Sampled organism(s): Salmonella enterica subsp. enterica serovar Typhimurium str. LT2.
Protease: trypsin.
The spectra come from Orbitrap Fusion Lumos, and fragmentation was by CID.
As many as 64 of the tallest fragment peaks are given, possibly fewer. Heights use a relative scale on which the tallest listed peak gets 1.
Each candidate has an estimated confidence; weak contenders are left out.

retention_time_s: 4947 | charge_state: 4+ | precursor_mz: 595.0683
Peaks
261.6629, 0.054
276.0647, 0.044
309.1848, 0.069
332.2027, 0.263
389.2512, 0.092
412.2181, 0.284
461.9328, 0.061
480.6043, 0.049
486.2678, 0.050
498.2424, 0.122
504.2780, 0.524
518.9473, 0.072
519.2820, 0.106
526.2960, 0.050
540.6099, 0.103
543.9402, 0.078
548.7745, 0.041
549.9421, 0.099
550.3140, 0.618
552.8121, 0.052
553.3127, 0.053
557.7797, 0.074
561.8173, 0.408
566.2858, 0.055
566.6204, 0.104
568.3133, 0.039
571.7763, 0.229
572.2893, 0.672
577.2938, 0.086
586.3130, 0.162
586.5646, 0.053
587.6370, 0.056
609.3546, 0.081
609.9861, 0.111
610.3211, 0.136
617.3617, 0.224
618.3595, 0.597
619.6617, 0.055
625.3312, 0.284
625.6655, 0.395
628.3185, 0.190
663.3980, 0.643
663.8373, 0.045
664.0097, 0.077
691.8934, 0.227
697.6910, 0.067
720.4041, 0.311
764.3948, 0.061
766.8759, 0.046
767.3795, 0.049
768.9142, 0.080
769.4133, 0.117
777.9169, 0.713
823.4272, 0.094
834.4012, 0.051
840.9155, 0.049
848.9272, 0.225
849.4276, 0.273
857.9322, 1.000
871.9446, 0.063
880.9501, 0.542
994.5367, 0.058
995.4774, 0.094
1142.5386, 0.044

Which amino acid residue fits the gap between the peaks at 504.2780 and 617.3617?
The gap is 113.0837, which matches leucine or isoleucine (L/I), residue mass 113.0841.

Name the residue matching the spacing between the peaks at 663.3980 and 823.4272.
It works out to 160.0292, which fits cysteine (C) with carbamidomethylation (residue mass 160.0306).

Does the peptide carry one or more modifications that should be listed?
Yes. Modification list: carbamidomethylation on C6.

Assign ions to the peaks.
389.25 = y(3) +TLR | 504.28 = y(4) +D | 617.36 = y(5) +L | 309.18 = y(5)++ | 526.30 = y(9)++ | 561.82 = y(10)++ +A | 618.36 = y(11)++ +L | 691.89 = y(12)++ +F | 720.40 = y(13)++ +G | 480.60 = y(13)+++ | 777.92 = y(14)++ +D | 518.95 = y(14)+++ | 857.93 = y(15)++ +C[Carbamidomethyl] | 572.29 = y(15)+++ | 609.99 = y(16)+++ +I | 550.31 = b(4) | 663.40 = b(5) +I | 332.20 = b(5)++ | 823.43 = b(6) +C[Carbamidomethyl] | 412.22 = b(6)++ | 995.48 = b(8) +DG | 498.24 = b(8)++ | 1142.54 = b(9) +F | 571.78 = b(9)++ | 628.32 = b(10)++ +L | 663.84 = b(11)++ +A | 549.94 = b(14)+++ +HSP | 880.95 = b(15)++ +L | 587.64 = b(15)+++ | 625.33 = b(16)+++ +L | 486.27 = y(4)-H2O | 552.81 = y(10)-H2O++ | 609.35 = y(11)-H2O++ | 768.91 = y(14)-H2O++ | 848.93 = y(15)-H2O++ | 849.43 = y(15)-NH3++ | 766.88 = b(13)-H2O++ | 871.94 = b(15)-H2O++ | 276.06 = internal-C[Carbamidomethyl]D | 519.28 = y(14)+++ isotope | 553.31 = y(10)-H2O++ isotope | 610.32 = y(16)+++ isotope | 625.67 = b(16)+++ isotope | 767.38 = b(13)-H2O++ isotope | 769.41 = y(14)-H2O++ isotope

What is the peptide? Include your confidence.
HIWIIC[Carbamidomethyl]DGFLAHSPLLDTLR [very high, 99%]

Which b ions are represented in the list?
b4, b5, b6, b8, b9, b10, b11, b14, b15 and b16.

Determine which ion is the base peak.
The ion at m/z 857.9322 is y(15)++, corresponding to the last 15 residues (CDGFLAHSPLLDTLR), charge 2+.

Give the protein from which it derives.
1-propanol dehydrogenase PduQ (pduQ, Q9XDN0, Salmonella typhimurium), residues 27 to 46; the same sequence is also encoded elsewhere (other genes: 1).

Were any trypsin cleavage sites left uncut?
There are none.